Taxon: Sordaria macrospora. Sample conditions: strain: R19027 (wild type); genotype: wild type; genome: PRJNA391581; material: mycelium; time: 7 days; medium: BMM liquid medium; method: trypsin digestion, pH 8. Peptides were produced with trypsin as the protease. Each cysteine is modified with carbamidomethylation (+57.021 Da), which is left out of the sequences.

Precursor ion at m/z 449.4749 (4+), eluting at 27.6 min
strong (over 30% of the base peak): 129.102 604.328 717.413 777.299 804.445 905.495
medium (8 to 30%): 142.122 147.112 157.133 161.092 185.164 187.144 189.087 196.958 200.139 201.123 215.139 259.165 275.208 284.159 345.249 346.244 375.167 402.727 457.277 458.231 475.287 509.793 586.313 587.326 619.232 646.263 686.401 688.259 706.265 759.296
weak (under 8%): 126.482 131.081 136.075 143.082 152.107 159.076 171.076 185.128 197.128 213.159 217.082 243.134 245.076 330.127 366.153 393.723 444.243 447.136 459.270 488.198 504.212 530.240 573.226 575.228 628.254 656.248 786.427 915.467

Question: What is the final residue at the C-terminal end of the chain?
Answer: K, lysine.

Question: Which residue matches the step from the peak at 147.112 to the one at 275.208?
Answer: The residue matching the gap of 128.096 is lysine (K), residue mass 128.095.

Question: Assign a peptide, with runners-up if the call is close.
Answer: MKDEDSALTSLEEAKK [very strong, 99%]

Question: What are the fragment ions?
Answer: [(129.10, "y1-H2O"), (131.08, "SA-CO internal"), (147.11, "y1"), (157.13, "AL-CO internal"), (159.08, "SA internal"), (161.09, "TS-CO internal"), (171.08, "TS-H2O internal"), (185.13, "AL internal"), (187.14, "LT-CO internal"), (189.09, "TS internal"), (197.13, "LT-H2O internal"), (200.14, "AK internal"), (201.12, "SL internal"), (215.14, "LT internal"), (217.08, "DE-CO internal"), (243.13, "LE internal"), (245.08, "DE internal"), (275.21, "y2"), (330.13, "EEA internal"), (346.24, "y3"), (375.17, "b3"), (393.72, "y7-H2O++"), (402.73, "y7++"), (444.24, "y8-H2O++"), (447.14, "DEDS internal"), (457.28, "y4-H2O"), (475.29, "y4"), (488.20, "KDED internal"), (504.21, "b4"), (509.79, "y9++"), (586.31, "y5-H2O"), (604.33, "y5"), (619.23, "b5"), (688.26, "b6-H2O"), (706.27, "b6"), (717.41, "y6"), (759.30, "b7-H2O"), (777.30, "b7"), (786.43, "y7-H2O"), (804.45, "y7"), (905.50, "y8")]

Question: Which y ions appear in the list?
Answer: y1, y2, y3, y4, y5, y6, y7, y8 and y9.

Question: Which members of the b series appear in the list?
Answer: b3, b4, b5, b6 and b7.

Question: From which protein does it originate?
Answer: peptidylprolyl isomerase (SMACR_06278, A0A8S9A301), residues 325 to 340.

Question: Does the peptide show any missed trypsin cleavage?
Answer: The peptide has 2, after K2 and K15.